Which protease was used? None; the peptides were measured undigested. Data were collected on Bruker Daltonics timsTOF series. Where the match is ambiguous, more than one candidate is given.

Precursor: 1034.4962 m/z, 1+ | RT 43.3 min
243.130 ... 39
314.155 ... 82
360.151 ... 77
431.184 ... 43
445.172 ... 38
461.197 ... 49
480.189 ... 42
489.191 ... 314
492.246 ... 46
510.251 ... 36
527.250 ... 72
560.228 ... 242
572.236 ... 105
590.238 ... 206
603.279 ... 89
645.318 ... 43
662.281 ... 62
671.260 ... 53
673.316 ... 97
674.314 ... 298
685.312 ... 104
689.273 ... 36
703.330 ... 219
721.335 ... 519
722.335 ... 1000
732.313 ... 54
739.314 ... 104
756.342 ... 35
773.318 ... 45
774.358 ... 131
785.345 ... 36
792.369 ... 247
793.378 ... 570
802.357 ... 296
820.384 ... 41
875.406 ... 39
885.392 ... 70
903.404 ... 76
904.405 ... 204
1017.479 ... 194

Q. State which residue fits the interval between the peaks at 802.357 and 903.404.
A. Taking the difference yields 101.047, in agreement with threonine (T), residue mass 101.048.

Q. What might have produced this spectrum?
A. IEAPDFETL
Estimated probability: 99%

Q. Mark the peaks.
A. 243.130 is b(2) | 360.151 is internal PDF | 431.184 is internal APDF | 489.191 is internal PDFE | 590.238 is internal PDFET | 645.318 is a(6) | 673.316 is b(6) | 703.330 is y(6)-H2O | 721.335 is y(6) | 774.358 is y(7)-H2O | 792.369 is y(7) | 802.357 is b(7) | 875.406 is a(8) | 885.392 is b(8)-H2O | 903.404 is b(8) | 1017.479 is precursor-NH3